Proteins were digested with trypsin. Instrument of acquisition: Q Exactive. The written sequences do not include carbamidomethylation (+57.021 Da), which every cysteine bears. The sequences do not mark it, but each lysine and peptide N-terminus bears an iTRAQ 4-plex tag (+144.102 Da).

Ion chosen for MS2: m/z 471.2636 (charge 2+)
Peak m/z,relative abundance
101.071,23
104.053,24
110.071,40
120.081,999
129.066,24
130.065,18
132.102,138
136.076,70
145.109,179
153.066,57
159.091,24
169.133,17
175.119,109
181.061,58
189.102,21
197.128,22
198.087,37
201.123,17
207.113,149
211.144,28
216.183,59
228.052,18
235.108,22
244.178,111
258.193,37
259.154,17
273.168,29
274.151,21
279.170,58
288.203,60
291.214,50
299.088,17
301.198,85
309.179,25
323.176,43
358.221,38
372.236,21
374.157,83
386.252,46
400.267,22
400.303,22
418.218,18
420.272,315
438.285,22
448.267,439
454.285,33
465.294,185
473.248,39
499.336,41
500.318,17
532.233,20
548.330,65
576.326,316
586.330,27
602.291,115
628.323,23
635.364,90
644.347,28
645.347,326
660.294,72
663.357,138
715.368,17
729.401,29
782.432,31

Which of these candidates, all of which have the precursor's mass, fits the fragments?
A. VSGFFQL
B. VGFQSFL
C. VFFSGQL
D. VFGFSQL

It's B: VGFQSFL. Matched b and y ions: 2 for A, 7 for B, 2 for C and 3 for D.

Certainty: highly likely
Annotated peaks:
132.102,y1
279.170,y2
244.178,b1
301.198,b2
448.267,b3
576.326,b4
663.357,b5
645.347,b5-H2O
216.183,a1
420.272,a3
548.330,a4
635.364,a5
207.113,internal SF-CO
235.108,internal SF
101.071,imm Q
120.081,imm F
145.109,cleaved tag